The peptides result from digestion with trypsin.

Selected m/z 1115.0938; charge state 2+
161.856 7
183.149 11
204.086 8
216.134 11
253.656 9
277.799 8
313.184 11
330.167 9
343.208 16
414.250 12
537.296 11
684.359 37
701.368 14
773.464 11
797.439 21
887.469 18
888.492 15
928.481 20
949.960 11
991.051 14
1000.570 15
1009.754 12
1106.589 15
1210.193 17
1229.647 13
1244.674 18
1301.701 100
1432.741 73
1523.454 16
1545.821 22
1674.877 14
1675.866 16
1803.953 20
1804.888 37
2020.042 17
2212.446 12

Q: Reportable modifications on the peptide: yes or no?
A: No.

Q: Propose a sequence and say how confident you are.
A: LPSKEELMGMLLSVWTAPAR (99%)

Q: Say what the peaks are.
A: 183.149 a2; 216.134 internal SK; 313.184 internal PSK; 343.208 y3; 414.250 y4; 537.296 b5-H2O; 684.359 b6; 701.368 y6; 797.439 b7; 887.469 y8; 928.481 b8; 1000.570 y9; 1106.589 p-NH3^2; 1229.647 b11; 1244.674 y11; 1301.701 y12; 1432.741 y13; 1545.821 y14; 1674.877 y15

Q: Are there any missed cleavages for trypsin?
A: It contains 1, located after K4.